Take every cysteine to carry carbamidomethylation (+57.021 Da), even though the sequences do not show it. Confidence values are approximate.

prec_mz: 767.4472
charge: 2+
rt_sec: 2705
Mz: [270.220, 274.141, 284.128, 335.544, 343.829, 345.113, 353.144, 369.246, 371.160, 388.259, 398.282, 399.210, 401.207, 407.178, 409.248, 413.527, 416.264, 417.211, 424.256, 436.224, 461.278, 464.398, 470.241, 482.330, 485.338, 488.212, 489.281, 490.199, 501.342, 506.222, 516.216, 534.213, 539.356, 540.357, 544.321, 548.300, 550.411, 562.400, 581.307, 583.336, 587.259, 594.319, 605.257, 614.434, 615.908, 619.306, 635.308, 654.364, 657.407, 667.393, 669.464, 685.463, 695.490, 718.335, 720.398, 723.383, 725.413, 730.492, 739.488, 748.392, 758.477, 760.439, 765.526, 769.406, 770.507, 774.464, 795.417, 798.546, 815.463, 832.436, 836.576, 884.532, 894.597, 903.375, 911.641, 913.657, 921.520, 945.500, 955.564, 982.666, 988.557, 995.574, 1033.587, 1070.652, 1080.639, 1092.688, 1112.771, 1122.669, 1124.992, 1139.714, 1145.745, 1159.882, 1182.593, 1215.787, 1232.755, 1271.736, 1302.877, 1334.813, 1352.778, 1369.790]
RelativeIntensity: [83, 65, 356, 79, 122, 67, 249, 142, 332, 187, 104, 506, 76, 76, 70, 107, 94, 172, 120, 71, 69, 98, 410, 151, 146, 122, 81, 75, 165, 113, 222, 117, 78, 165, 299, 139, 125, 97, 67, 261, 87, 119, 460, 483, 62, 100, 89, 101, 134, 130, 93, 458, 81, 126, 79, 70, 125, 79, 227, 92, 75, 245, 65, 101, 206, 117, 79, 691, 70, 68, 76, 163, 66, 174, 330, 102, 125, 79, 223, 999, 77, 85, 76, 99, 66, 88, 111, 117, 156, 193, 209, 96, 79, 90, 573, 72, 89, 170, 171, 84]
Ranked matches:
1. EATSYALLALLQLK | 99%
Mods: none; Formula: C71H120N16O21; Bond coverage: 9 of 13; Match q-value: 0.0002; From protein: Complement C3 (C3, P01024); Residues: 1231-1244; Taxon: Homo sapiens; Observed mass: 1532.880 Da
Fragment matches: {"y3": 388.26, "y4": 501.34, "y5": 614.43, "y6": 685.46, "y7": 798.55, "y8": 911.64, "y9": 982.67, "y10": 1145.75, "y11": 1232.76, "y8-NH3": 894.60, "b3-H2O": 284.13, "b4-H2O": 371.16, "b5-H2O": 534.21, "b6-H2O": 605.26, "b7-H2O": 718.34, "b13-H2O": 1369.79, "a3": 274.14, "YALL internal": 461.28}

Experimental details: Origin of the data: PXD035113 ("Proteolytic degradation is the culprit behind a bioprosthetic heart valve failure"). The material is from Homo sapiens. Cleavage enzyme: trypsin. Which instrument? maXis.